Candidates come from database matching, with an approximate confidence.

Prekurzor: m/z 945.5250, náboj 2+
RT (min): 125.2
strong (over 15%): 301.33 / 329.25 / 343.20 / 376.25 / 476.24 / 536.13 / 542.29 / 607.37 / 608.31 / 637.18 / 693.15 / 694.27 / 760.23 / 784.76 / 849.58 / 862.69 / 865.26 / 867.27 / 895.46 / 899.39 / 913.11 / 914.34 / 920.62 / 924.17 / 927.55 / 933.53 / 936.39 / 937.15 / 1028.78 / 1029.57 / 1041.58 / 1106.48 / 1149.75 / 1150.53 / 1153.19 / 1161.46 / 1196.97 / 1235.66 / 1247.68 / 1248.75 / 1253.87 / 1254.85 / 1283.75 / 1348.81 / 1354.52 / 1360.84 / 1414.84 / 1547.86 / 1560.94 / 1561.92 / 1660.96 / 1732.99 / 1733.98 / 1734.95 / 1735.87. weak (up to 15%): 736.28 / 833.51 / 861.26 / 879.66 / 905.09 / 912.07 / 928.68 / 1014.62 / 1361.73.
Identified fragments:
376.25 → y1 +K(tmt)
536.13 → y2 +C(cam)
607.37 → y3 +A
736.28 → y4 +E
849.58 → y5 +L
1106.48 → y7 +QE
1235.66 → y8 +E
1348.81 → y9 +L
1547.86 → y11 +AQ
343.20 → b1 +(tmt)-I
542.29 → b3 +AQ
1041.58 → b7
1283.75 → b9 +LE
895.46 → b6-NH3
936.39 → p-H2O^2
What it could be: {"(tmt)-IAQLEQELEAC(cam)K(tmt)": "99%"}
Elemental formula: C76[13C]8H142N18[15N]2O26S
Calculated mass: 1889.0334 Da
Error: +1.1 ppm
Share of listed intensity explained: 23%
Bond coverage: 9 of 11
From protein: Uncharacterized protein (PAPYR_1518, A0ABQ8USN5)
Measured neutral mass: 1889.035 Da

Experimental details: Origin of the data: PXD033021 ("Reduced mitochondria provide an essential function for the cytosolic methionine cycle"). Species sampled: Paratrimastix pyriformis. Experimental condition: material: cells; tmt channels: differential centrifugation subcellular fractions (LOPIT). The peptides come from proteins digested with trypsin. For these measurements the instrument was Orbitrap Fusion and fragmentation was done by CID. MS2 resolution: low (0.5 m/z tolerance).